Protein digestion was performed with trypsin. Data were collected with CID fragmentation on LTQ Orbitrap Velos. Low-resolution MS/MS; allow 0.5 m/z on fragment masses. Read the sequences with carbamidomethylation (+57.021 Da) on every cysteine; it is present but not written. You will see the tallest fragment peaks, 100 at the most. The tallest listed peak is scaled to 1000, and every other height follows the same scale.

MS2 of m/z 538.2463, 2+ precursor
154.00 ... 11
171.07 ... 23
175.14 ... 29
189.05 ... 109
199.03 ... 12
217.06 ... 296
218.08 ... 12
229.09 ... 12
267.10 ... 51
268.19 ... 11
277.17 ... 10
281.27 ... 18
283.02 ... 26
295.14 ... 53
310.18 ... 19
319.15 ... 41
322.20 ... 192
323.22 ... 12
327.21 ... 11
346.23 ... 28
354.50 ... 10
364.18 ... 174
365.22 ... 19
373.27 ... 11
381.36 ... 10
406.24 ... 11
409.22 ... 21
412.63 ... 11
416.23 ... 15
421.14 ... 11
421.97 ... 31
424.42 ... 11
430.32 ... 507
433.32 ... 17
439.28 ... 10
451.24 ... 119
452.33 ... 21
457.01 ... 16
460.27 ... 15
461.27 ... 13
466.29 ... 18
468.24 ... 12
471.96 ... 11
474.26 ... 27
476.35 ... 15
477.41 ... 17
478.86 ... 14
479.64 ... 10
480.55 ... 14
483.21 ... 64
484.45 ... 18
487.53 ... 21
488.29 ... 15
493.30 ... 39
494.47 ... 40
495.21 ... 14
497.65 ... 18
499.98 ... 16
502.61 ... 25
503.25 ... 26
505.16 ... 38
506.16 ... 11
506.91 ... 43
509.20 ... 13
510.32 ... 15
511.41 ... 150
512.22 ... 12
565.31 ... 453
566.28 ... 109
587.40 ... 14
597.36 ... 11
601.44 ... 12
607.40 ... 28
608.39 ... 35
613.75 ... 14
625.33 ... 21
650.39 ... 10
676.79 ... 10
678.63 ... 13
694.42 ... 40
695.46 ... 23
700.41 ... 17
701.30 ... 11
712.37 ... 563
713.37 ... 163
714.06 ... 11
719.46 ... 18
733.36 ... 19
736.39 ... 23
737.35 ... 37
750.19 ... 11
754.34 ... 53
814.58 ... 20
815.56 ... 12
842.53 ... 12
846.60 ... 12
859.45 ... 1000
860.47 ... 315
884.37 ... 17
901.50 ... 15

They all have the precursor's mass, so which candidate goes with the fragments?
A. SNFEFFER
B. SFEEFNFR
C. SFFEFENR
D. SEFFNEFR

Answer: D

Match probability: 0.99
Fragment matches:
m/z 175.14: y1
m/z 322.20: y2
m/z 451.24: y3
m/z 565.31: y4
m/z 712.37: y5
m/z 859.45: y6
m/z 430.32: y6++
m/z 217.06: b2
m/z 364.18: b3
m/z 511.41: b4
m/z 625.33: b5
m/z 754.34: b6
m/z 694.42: y5-H2O
m/z 346.23: b3-H2O
m/z 493.30: b4-H2O
m/z 607.40: b5-H2O
m/z 608.39: b5-NH3
m/z 736.39: b6-H2O
m/z 737.35: b6-NH3
m/z 189.05: a2
m/z 483.21: a4
m/z 365.22: b3 13C
m/z 452.33: y3 13C
m/z 512.22: b4 13C
m/z 566.28: y4 13C
m/z 695.46: y5-H2O 13C
m/z 713.37: y5 13C
m/z 860.47: y6 13C